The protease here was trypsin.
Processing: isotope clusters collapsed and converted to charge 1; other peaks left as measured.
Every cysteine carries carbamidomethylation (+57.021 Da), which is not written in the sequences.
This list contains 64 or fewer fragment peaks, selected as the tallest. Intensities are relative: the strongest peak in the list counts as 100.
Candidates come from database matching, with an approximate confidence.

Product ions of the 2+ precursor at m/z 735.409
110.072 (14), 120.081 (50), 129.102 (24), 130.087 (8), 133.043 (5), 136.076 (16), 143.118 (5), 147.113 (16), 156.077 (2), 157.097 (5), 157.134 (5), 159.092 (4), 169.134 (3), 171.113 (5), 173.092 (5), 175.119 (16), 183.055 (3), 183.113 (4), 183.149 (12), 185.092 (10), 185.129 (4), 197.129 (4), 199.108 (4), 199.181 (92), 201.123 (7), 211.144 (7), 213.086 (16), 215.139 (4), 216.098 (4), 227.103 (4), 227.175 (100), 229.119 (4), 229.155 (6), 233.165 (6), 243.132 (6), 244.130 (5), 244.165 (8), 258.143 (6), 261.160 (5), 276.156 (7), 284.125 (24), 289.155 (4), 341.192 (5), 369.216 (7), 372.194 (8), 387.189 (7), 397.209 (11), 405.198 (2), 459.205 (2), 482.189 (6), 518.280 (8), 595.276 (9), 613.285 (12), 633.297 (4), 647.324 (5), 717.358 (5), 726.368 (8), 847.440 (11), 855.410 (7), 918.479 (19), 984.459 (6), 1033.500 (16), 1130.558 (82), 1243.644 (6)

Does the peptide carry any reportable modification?
Nope.

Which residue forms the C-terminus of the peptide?
Lysine, K.

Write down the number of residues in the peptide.
13 residues.

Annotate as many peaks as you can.
| m/z | ion |
|---|---|
| 147.113 | y1 +K |
| 276.156 | y2 +E |
| 405.198 | y3 +E |
| 518.280 | y4 +I |
| 647.324 | y5 +E |
| 847.440 | y7 +LS |
| 918.479 | y8 +A |
| 1033.500 | y9 +D |
| 1130.558 | y10 +P |
| 1243.644 | y11 +I |
| 227.175 | b2 +LI |
| 129.102 | y1-H2O |
| 130.087 | y1-NH3 |
| 258.143 | y2-H2O |
| 387.189 | y3-H2O |
| 199.181 | a2 |
| 157.134 | internal AL-CO |
| 183.113 | internal LS-H2O |
| 183.149 | internal IP-CO |
| 185.092 | internal PD-CO |
| 185.129 | internal AL |
| 201.123 | internal LS |
| 211.144 | internal IP |
| 213.086 | internal PD |
| 215.139 | internal EI-CO |
| 243.132 | internal EI |
| 284.125 | internal PDA |
| 397.209 | internal IPDA |
| 459.205 | internal SEIE |
| 613.285 | internal PDALSE |

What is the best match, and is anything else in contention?
1. LIIPDALSEIEEK	99%

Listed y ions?
y1, y2, y3, y4, y5, y7, y8, y9, y10 and y11.

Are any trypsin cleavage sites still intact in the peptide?
The peptide contains none.